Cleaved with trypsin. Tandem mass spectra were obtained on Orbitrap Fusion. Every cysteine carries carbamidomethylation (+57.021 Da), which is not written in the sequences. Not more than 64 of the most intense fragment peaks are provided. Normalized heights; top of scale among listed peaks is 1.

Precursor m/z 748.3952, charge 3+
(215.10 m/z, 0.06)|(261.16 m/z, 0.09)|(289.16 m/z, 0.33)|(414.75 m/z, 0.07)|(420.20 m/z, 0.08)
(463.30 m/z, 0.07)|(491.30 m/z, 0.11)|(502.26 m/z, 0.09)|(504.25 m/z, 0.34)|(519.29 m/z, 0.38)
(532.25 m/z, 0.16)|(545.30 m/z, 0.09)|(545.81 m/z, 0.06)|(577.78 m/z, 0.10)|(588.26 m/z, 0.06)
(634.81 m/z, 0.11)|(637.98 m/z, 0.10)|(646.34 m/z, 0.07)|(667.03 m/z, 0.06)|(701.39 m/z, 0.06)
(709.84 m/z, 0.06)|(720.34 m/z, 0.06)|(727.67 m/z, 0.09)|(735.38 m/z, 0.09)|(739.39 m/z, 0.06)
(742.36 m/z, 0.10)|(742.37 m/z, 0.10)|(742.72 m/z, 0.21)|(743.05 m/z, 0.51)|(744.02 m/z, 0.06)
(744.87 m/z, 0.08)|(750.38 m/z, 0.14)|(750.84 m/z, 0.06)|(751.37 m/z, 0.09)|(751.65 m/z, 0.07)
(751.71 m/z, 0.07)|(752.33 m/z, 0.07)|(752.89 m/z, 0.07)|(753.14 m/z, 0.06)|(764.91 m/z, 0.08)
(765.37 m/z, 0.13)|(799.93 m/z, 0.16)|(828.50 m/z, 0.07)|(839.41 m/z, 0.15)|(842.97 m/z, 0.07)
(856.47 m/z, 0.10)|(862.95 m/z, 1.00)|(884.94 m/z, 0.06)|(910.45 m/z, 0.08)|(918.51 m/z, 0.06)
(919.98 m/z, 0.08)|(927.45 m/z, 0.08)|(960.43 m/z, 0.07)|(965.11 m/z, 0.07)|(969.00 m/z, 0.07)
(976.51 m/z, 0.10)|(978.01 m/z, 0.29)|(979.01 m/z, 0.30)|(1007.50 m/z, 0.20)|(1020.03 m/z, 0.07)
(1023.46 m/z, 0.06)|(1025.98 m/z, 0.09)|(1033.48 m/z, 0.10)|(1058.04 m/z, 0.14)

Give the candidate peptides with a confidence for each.
KYNIPVIFNFPAGHIQDNR, probability 99%

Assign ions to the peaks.
y2 (289.16), b7++ (414.75), y7++ (420.20), b4-NH3 (502.26), y9++ (504.25), b4 (519.29), y4 (532.25), b9++ (545.30), y10++ (577.78), y11++ (634.81), precursor-NH3+++ (742.72), precursor-NH3+++ isotope (743.05), y6-NH3 (765.37), b14++ (799.93), b7 (828.50), y7 (839.41), b15++ (856.47), y15++ (862.95), y8 (910.45), b17-H2O++ (969.00), y17++ (976.51), b17++ (978.01), y9 (1007.50), y18++ (1058.04)